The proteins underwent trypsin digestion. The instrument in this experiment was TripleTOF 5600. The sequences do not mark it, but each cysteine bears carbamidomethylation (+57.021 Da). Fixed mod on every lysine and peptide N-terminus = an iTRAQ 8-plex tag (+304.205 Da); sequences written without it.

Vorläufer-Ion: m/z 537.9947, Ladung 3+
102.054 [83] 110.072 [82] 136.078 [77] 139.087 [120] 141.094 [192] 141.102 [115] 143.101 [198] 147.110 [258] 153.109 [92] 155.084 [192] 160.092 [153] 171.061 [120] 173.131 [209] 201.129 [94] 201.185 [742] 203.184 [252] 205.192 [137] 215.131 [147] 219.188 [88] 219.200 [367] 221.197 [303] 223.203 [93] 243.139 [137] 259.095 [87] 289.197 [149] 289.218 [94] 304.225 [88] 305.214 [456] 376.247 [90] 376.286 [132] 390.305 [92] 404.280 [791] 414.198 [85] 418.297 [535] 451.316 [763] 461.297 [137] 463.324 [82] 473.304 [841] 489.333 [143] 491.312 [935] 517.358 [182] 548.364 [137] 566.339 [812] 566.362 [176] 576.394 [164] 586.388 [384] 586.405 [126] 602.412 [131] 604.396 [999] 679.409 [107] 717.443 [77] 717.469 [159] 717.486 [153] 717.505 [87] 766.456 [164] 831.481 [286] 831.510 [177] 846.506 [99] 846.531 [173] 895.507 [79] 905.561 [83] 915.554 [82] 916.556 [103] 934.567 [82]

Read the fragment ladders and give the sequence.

At charge 3+, a precursor m/z of 537.9947 gives a neutral mass of 1610.962 Da.

y fragments, read from the C-terminus, starting with one water and one proton (19.018):
y1 451.316: +432.298 = K(+304.21)
y2 566.339: +115.023 = D
y4 766.456: +200.117 = a gap, perhaps L/I + S, or T + V
y5 895.507: +129.051 = E
Taking the last y ion from MH+ leaves 716.46 = a stretch of undetermined residues

b ladder, read from the N-terminal end, beginning with a proton (1.007):
b1 404.280: +403.273 = V with the terminal +304.21
b2 491.312: +87.032 = S
b3 604.396: +113.084 = L/I
b4 717.486: +113.090 = L/I
b5 846.531: +129.045 = E

Sequence with mass gaps: VSLLE(200.117 Da)DK. Leu and Ile weigh the same, so both are written L.

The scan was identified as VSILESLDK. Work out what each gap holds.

- SL: calculated 200.116, observed 200.117
The peptide's calculated mass is 1610.970 Da.

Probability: 0.99
Fragment ions: 604.396 (b3), 491.312 (b2), 473.304 (b2-18), 566.339 (y2), 404.280 (b1), 451.316 (y1), 305.214 (whole tag), 586.388 (b3-18), 846.531 (b5), 576.394 (a3), 766.456 (y4), 717.486 (b4), 376.286 (a1), 102.054 (imm E), 915.554 (b6-18), 463.324 (a2), 895.507 (y5)